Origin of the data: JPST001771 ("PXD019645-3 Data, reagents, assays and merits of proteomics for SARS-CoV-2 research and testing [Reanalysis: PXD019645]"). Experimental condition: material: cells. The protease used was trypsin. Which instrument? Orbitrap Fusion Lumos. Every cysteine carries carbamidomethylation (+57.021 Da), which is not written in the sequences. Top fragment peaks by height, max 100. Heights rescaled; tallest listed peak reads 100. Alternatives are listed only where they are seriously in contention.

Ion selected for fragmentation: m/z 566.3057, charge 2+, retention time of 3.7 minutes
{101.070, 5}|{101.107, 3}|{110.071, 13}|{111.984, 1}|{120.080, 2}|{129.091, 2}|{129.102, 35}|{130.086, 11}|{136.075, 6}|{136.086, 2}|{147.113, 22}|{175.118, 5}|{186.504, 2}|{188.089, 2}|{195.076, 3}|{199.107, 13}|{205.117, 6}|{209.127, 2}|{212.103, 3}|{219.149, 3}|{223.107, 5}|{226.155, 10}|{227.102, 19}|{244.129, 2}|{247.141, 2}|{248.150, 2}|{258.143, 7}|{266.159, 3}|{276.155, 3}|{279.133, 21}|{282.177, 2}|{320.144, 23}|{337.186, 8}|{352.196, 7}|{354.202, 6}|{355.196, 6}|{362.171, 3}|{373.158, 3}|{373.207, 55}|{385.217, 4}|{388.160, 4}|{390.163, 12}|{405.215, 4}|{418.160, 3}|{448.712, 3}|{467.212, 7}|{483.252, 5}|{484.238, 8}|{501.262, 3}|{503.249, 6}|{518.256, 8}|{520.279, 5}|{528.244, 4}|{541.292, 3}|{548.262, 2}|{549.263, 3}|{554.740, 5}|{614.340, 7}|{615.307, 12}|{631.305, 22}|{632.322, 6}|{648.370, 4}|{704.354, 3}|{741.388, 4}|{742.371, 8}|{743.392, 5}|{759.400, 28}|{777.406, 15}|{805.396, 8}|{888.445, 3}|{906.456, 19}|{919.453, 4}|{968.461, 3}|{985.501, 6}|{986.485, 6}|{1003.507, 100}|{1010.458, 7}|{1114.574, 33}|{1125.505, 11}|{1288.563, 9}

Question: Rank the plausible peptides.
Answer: KPEYLQPEK
ID confidence: 99%

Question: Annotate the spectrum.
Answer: y1 147.113, y2 276.155, y3 373.207, y4 501.262, y6 777.406, y7 906.456, y8 1003.507, b2 226.155, b3 355.196, b4 518.256, b6 759.400, b8 985.501, y1-H2O 129.102, y1-NH3 130.086, y2-H2O 258.143, y4-H2O 483.252, y4-NH3 484.238, y7-H2O 888.445, y8-NH3 986.485, b2-NH3 209.127, b3-H2O 337.186, b6-H2O 741.388, b6-NH3 742.371, b8-NH3 968.461, a1 101.107, internal PE-CO 199.107, internal PE 227.102, internal PEY 390.163, internal YLQ 405.215, internal PEYL 503.249, internal PEYLQ 631.305, imm. Q 101.070, imm. Y 136.075

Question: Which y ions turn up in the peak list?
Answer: y1, y2, y3, y4, y6, y7 and y8.